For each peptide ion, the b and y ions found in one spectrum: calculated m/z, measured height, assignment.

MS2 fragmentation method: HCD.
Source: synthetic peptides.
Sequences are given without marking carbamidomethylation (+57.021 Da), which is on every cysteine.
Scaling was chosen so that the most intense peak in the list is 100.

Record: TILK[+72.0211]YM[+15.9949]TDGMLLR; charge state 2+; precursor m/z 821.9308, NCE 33
mass=175.119;height=66 y1
mass=215.139;height=68 b2
mass=288.203;height=22 y2
mass=328.223;height=9 b3
mass=401.287;height=9 y3
mass=470.246;height=15 b7++
mass=528.339;height=9 b4
mass=532.328;height=5 y4
mass=589.349;height=35 y5
mass=691.403;height=4 b5
mass=704.376;height=18 y6
mass=714.865;height=9 y11++
mass=805.424;height=38 y7
mass=952.459;height=35 y8
mass=1115.522;height=100 y9
mass=1315.638;height=24 y10
mass=1428.723;height=15 y11

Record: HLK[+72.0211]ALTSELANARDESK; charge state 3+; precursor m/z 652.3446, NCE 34
mass=147.113;height=48 y1
mass=226.137;height=5 b3++
mass=234.145;height=51 y2
mass=251.150;height=88 b2
mass=261.655;height=4 b4++
mass=318.197;height=6 b5++
mass=363.187;height=6 y3
mass=368.721;height=16 b6++
mass=445.720;height=10 y8++
mass=451.266;height=30 b3
mass=502.262;height=20 y9++
mass=522.303;height=44 b4
mass=610.299;height=9 y11++
mass=634.315;height=37 y5
mass=635.388;height=34 b5
mass=660.823;height=11 y12++
mass=705.353;height=18 y6
mass=717.365;height=11 y13++
mass=736.435;height=21 b6
mass=752.884;height=17 y14++
mass=796.923;height=16 b14++
mass=819.396;height=55 y7
mass=823.467;height=12 b7
mass=852.942;height=34 y15++
mass=861.444;height=20 b15++
mass=890.433;height=100 y8
mass=904.961;height=10 b16++
mass=909.484;height=13 y16++
mass=952.510;height=51 b8
mass=1003.517;height=46 y9
mass=1065.594;height=10 b9
mass=1132.559;height=18 y10
mass=1136.631;height=5 b10
mass=1219.591;height=33 y11
mass=1320.639;height=26 y12
mass=1433.723;height=11 y13
mass=1504.760;height=10 y14

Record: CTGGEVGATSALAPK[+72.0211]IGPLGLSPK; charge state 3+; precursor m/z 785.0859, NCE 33
mass=147.113;height=4 y1
mass=244.166;height=18 y2
mass=319.107;height=4 b3
mass=331.198;height=16 y3
mass=376.129;height=2 b4
mass=444.282;height=3 y4
mass=501.303;height=9 y5
mass=541.334;height=1 y10++
mass=589.861;height=52 y11++
mass=625.379;height=4 y12++
mass=661.261;height=10 b7
mass=711.440;height=13 y7
mass=768.461;height=49 y8
mass=881.545;height=33 y9
mass=1081.662;height=9 y10
mass=1178.714;height=100 y11
mass=1249.751;height=15 y12
mass=1362.836;height=3 y13

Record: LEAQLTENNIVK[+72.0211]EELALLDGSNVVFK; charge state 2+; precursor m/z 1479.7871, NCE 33
mass=147.113;height=30 y1
mass=243.134;height=87 b2
mass=294.181;height=47 y2
mass=314.171;height=41 b3
mass=606.361;height=39 y5
mass=750.414;height=85 y7
mass=865.441;height=100 y8
mass=978.525;height=71 y9
mass=1091.609;height=40 y10
mass=1533.816;height=46 y14

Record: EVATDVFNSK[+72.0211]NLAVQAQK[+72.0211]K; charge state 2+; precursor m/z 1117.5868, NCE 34
mass=147.113;height=31 y1
mass=229.118;height=47 b2
mass=300.155;height=21 b3
mass=347.229;height=71 y2
mass=475.287;height=38 y3
mass=516.230;height=56 b5
mass=546.325;height=100 y4
mass=615.298;height=13 b6
mass=674.383;height=69 y5
mass=773.452;height=64 y6
mass=844.489;height=67 y7
mass=957.573;height=31 y8
mass=1071.616;height=27 y9
mass=1358.764;height=19 y11
mass=1472.807;height=14 y12

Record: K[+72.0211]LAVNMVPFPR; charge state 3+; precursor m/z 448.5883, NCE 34
mass=175.119;height=8 y1
mass=258.650;height=5 y4++
mass=272.172;height=14 y2
mass=314.207;height=9 b2
mass=385.245;height=17 b3
mass=419.240;height=7 y3
mass=480.260;height=1 y8++
mass=484.313;height=6 b4
mass=516.293;height=100 y4
mass=598.356;height=14 b5
mass=615.361;height=3 y5
mass=729.396;height=9 b6

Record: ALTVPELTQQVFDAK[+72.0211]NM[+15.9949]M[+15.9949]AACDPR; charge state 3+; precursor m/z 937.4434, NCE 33
mass=175.119;height=8 y1
mass=185.128;height=13 b2
mass=272.172;height=100 y2
mass=286.176;height=21 b3
mass=385.245;height=2 b4
mass=387.199;height=3 y3
mass=1081.589;height=1 b10
mass=1180.657;height=1 b11

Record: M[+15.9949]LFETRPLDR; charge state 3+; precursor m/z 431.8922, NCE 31
mass=175.119;height=38 y1
mass=250.645;height=6 y4++
mass=261.127;height=8 b2
mass=328.696;height=2 y5++
mass=379.219;height=69 y6++
mass=403.230;height=2 y3
mass=408.195;height=4 b3
mass=443.741;height=49 y7++
mass=500.283;height=18 y4
mass=517.275;height=100 y8++
mass=537.238;height=1 b4
mass=573.817;height=28 y9++
mass=757.432;height=1 y6

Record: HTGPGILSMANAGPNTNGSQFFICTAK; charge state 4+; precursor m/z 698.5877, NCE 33
mass=147.113;height=41 y1
mass=218.150;height=9 y2
mass=239.114;height=16 b2
mass=319.198;height=23 y3
mass=338.692;height=23 b7++
mass=382.208;height=24 b8++
mass=450.210;height=28 b5
mass=479.228;height=61 y4
mass=483.247;height=7 b10++
mass=563.294;height=100 b6
mass=575.787;height=14 b12++
mass=592.312;height=27 y5
mass=676.378;height=47 b7
mass=739.381;height=38 y6
mass=763.410;height=36 b8
mass=821.388;height=13 y15++
mass=886.449;height=21 y7
mass=894.450;height=47 b9
mass=965.487;height=17 b10
mass=1158.561;height=17 y10
mass=1272.604;height=12 y11
mass=1373.652;height=8 y12

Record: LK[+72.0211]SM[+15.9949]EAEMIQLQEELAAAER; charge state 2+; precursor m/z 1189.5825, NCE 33
mass=175.119;height=83 y1
mass=314.207;height=44 b2
mass=375.199;height=46 y3
mass=401.239;height=49 b3
mass=446.236;height=68 y4
mass=517.273;height=59 y5
mass=630.357;height=49 y6
mass=759.400;height=38 y7
mass=888.442;height=45 y8
mass=1016.501;height=60 y9
mass=1129.585;height=59 y10
mass=1257.643;height=100 y11
mass=1370.727;height=44 y12
mass=1501.768;height=45 y13
mass=1630.811;height=23 y14

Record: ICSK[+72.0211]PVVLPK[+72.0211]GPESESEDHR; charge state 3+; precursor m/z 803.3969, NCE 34
mass=175.119;height=49 y1
mass=312.178;height=100 y2
mass=427.205;height=5 y3
mass=430.181;height=15 y7++
mass=543.228;height=5 y9++
mass=571.739;height=9 y10++
mass=643.279;height=11 y5
mass=671.797;height=6 y11++
mass=720.323;height=56 y12++
mass=776.866;height=13 y13++
mass=859.354;height=17 y7
mass=924.460;height=8 y16++
mass=988.397;height=5 y8
mass=1085.449;height=33 y9
mass=1142.471;height=59 y10
mass=1342.587;height=11 y11
mass=1439.640;height=90 y12
mass=1552.724;height=11 y13
mass=1651.792;height=5 y14

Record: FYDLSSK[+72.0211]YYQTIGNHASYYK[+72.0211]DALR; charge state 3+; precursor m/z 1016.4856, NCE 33
mass=175.119;height=19 y1
mass=288.203;height=5 y2
mass=311.139;height=26 b2
mass=359.240;height=30 y3
mass=426.166;height=100 b3
mass=474.267;height=8 y4
mass=539.250;height=4 b4
mass=648.323;height=3 y10++
mass=674.383;height=11 y5
mass=705.344;height=3 y11++
mass=733.855;height=8 y12++
mass=790.397;height=6 y13++
mass=837.446;height=14 y6
mass=840.921;height=13 y14++
mass=904.950;height=6 y15++
mass=913.430;height=4 b7
mass=986.482;height=21 y16++
mass=1000.510;height=12 y7
mass=1068.013;height=15 y17++
mass=1087.542;height=36 y8
mass=1158.579;height=35 y9
mass=1168.071;height=8 y18++
mass=1211.587;height=8 y19++
mass=1239.557;height=4 b9
mass=1255.103;height=15 y20++
mass=1295.638;height=22 y10
mass=1369.159;height=5 y22++
mass=1409.681;height=12 y11
mass=1450.691;height=8 y23++
mass=1466.702;height=56 y12
mass=1579.786;height=18 y13
mass=1581.747;height=5 b12
mass=1680.834;height=15 y14
mass=1808.893;height=6 y15